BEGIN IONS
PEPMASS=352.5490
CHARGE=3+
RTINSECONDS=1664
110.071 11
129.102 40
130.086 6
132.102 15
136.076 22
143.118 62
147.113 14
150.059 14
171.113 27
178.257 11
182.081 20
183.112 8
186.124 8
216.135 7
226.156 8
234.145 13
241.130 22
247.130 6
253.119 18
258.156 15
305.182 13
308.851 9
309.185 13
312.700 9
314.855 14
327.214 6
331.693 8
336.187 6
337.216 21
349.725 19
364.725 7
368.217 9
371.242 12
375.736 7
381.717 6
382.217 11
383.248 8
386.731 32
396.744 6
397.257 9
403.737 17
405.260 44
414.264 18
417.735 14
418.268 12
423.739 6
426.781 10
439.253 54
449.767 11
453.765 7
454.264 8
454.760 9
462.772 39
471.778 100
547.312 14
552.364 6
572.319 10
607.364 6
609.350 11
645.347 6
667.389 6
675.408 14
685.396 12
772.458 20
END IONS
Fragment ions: 132.102 y1+ +L | 247.130 y2+ +D | 685.396 y6+ | 258.156 b2+ +TR | 371.242 b3+ +L | 186.124 b3++ | 312.700 b5++ +PR | 405.260 b7++ +GK | 462.772 b8++ +D | 667.389 y6-H2O+ | 241.130 b2-NH3+ | 607.364 b5-NH3+ | 396.744 b7-NH3++ | 453.765 b8-H2O++ | 454.264 b8-NH3++
Top hit: TRLPRGKDL
Chance of being right: 98%
Could also be: none
Mods: none | Molecular formula: C45H82N16O13 | Precursor error: +0.4 ppm | Matched intensity: 21% | Backbone bonds with an ion: 5 of 8 | Protein match: F-box/LRR-repeat protein 5 (FBXL5, Q9UKA1) | Residues the ladder does not order: T1-R2, P4-R5, G6-K7
Likely also present: AVNPKEIASK, 3+, precursor 352.87. Ions: 147.113 y1+ | 171.113 b2+ | 234.145 y2+ | 305.182 y3+ | 418.268 y4+ | 547.312 y5+ | 675.408 y6+ | 772.458 y7+

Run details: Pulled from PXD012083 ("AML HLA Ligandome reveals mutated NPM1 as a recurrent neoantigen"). The sample is from Homo sapiens. The sample: clinical group: acute myeloid leukemia; extract: HLA-bound peptides (immunoprecipitation). Was there a digestion step? No, the peptides were measured without protease treatment. Fragmentation method: HCD.